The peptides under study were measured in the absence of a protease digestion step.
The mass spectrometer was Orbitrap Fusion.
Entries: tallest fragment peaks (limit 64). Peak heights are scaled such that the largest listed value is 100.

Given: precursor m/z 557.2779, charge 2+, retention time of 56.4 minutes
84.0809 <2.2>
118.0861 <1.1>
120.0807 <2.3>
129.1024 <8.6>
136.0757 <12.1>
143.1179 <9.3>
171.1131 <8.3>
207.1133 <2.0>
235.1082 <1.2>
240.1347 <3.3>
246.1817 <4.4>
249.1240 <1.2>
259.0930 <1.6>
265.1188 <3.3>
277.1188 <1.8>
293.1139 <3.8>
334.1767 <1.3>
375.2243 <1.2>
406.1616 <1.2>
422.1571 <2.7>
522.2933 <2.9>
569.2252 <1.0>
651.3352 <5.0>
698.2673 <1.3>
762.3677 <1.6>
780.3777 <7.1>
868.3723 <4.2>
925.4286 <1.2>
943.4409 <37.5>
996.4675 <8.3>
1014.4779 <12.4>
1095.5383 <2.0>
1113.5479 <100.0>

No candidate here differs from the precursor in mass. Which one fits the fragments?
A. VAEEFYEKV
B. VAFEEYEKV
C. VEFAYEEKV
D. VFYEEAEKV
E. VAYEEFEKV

Option E.

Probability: 99%
Ion assignments:
- y(1), 118.0861
- y(2), 246.1817
- y(3), 375.2243
- y(4), 522.2933
- y(5), 651.3352
- y(6), 780.3777
- y(7), 943.4409
- y(8), 1014.4779
- b(2), 171.1131
- b(3), 334.1767
- b(7), 868.3723
- b(8), 996.4675
- y(6)-H2O, 762.3677
- y(7)-H2O, 925.4286
- a(2), 143.1179
- parent, 1113.5479
- int. AY-CO, 207.1133
- int. AY, 235.1082
- int. EF-CO, 249.1240
- int. EE, 259.0930
- int. YE-CO, 265.1188
- int. EF, 277.1188
- int. YE, 293.1139
- int. EEF, 406.1616
- int. YEE, 422.1571
- int. YEEF, 569.2252
- imm. K-NH3, 84.0809
- imm. F, 120.0807
- imm. Y, 136.0757